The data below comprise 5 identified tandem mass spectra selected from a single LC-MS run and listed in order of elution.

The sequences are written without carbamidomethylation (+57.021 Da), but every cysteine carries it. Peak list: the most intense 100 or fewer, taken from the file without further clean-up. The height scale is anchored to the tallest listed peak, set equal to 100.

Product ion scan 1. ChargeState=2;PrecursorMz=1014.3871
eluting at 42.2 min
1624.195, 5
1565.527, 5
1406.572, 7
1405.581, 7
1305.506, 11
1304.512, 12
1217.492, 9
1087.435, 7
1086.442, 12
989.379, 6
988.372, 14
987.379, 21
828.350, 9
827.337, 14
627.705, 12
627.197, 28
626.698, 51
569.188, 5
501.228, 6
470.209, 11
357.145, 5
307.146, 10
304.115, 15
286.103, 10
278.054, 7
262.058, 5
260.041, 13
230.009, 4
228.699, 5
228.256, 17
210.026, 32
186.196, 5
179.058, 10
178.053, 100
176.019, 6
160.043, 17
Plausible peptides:
  TSDASCTSMVCGGNEYCK at M+1, high
Explained peaks: y2 = 307.146, y3 = 470.209, y7 = 827.337, y8 = 987.379, y9 = 1086.442, y10 = 1217.492, y11 = 1304.512, y12 = 1405.581, b3 = 304.115, b3-H2O = 286.103, b4-H2O = 357.145, y11 isotope = 1305.506

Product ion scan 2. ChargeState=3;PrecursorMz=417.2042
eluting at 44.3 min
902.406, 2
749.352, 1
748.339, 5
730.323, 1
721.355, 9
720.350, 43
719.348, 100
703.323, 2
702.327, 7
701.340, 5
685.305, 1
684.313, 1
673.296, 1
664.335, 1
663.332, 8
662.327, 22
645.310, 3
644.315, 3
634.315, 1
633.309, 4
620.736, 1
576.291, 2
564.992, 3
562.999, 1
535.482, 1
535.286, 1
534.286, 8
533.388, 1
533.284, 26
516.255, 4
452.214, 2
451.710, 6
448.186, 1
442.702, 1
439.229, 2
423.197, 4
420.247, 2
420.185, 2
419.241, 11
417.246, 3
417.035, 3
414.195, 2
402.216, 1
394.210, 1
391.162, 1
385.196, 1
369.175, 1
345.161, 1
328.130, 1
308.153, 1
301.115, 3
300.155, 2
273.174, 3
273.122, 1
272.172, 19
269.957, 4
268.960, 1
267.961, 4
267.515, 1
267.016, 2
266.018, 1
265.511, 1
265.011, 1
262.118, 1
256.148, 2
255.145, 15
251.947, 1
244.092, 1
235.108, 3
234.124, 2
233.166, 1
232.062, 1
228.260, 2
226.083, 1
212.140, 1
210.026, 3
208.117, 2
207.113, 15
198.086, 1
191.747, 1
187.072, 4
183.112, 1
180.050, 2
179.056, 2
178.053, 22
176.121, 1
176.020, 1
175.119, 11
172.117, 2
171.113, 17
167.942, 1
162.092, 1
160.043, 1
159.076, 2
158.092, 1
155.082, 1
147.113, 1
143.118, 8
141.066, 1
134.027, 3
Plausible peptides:
  SFIGPDGHTYR, fairly high
Explained peaks: y1 = 175.119, y3 = 439.229, y4 = 576.291, y5 = 633.309, y6 = 748.339, y7²⁺ = 423.197, y8 = 902.406, y8²⁺ = 451.710, b2 = 235.108, y1-NH3 = 158.092, y5-H2O²⁺ = 308.153, y6-H2O = 730.323, y7-H2O²⁺ = 414.195, y8-H2O²⁺ = 442.702, a2 = 207.113, y1 isotope = 176.121, a2 isotope = 208.117, y8²⁺ isotope = 452.214, y5 isotope = 634.315

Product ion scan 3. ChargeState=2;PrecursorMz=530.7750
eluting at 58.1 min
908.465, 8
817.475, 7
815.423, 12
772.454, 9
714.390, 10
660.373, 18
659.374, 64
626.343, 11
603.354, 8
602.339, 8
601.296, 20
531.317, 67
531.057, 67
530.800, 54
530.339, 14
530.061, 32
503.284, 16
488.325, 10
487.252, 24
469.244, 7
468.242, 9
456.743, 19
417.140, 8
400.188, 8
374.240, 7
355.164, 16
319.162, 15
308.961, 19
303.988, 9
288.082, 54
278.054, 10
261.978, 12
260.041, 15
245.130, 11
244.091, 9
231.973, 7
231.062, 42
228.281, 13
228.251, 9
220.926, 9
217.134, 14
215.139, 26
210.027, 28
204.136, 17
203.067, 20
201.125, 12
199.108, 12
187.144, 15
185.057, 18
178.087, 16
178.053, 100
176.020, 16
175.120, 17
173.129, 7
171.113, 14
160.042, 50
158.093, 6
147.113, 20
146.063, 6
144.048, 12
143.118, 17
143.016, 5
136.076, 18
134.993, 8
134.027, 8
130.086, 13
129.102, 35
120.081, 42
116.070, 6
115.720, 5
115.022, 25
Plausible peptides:
  DDGLGVENLK at M+1, high
Explained peaks: y1 = 147.113, y3 = 374.240, y4 = 503.284, y6 = 659.374, y7 = 772.454, b2 = 231.062, b3 = 288.082, y1-H2O = 129.102, y1-NH3 = 130.086, a2 = 203.067, y6 isotope = 660.373

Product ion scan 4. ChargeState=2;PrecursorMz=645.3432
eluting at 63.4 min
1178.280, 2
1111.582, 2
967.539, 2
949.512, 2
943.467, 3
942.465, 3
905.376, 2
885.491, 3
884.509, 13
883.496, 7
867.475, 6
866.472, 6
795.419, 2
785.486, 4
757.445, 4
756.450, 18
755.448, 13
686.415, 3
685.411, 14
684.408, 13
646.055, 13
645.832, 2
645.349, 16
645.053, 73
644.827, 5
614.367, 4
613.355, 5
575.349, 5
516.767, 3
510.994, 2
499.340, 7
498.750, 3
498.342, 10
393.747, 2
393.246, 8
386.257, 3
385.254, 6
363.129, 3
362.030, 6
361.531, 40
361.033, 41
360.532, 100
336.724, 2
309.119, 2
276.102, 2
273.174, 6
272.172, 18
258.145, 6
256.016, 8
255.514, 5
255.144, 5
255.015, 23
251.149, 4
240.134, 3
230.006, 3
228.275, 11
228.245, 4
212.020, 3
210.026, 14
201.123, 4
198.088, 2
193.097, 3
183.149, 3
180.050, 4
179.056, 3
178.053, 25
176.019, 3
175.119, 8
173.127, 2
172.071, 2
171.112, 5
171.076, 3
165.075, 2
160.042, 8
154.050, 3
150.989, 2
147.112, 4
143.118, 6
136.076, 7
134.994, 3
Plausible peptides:
  LGSM[+15.9949]QAADIIPR at M+2, high
Explained peaks: y1 = 175.119, y2 = 272.172, y3 = 385.254, y4 = 498.342, y5 = 613.355, y6 = 684.408, y7 = 755.448, y8 = 883.496, b2 = 171.112, b3 = 258.145, y2-NH3 = 255.144, y8-NH3 = 866.472, b3-H2O = 240.134, a2 = 143.118, y2 isotope = 273.174, y3 isotope = 386.257, y6 isotope = 685.411, y6 2nd isotope = 686.415, y7 isotope = 756.450, y8-NH3 isotope = 867.475

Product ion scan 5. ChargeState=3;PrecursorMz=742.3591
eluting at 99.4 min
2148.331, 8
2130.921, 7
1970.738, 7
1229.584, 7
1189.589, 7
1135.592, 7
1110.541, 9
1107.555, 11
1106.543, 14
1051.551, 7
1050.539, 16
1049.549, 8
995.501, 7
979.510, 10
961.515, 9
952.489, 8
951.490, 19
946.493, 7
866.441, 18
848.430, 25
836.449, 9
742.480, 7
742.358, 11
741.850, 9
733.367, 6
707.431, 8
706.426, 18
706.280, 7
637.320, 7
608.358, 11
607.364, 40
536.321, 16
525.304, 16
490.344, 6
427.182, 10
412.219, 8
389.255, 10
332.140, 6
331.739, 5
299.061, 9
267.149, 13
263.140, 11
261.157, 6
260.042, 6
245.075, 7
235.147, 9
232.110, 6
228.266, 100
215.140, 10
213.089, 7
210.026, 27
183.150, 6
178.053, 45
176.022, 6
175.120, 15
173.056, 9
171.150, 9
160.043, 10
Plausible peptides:
  IPSVQPDVDYDECVAFLTR at M+1, high
Explained peaks: y1 = 175.120, y3 = 389.255, y4 = 536.321, y5 = 607.364, y6 = 706.426, y7 = 866.441, y8 = 995.501, y9 = 1110.541, b5 = 525.304, b8 = 836.449, b9 = 951.490, b11 = 1229.584, y7-H2O = 848.430, a2 = 183.150, PSVQ internal = 412.219, PDVD internal = 427.182, y6 isotope = 707.431, b9 isotope = 952.489

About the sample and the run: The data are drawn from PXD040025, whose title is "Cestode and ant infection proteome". Sample species: Temnothorax nylanderi. The study asks how the cestode Anomotaenia brevis changes its ant intermediate host Temnothorax nylanderi, which lives longer and changes behaviour and colour when infected. Haemolymph proteomes of infected ants and uninfected ants were compared to find parasite-secreted proteins and shifts in host proteins. Haemolymph in ammonium bicarbonate, reduced (DTT), alkylated (iodoacetamide), LysC/trypsin digested, C18 StageTip; nanoLC 50 cm C18, 90 min gradient, Orbitrap Exploris 480 Top20 DDA with HCD. Proteins were proteolysed with trypsin. Fragmentation technique: HCD.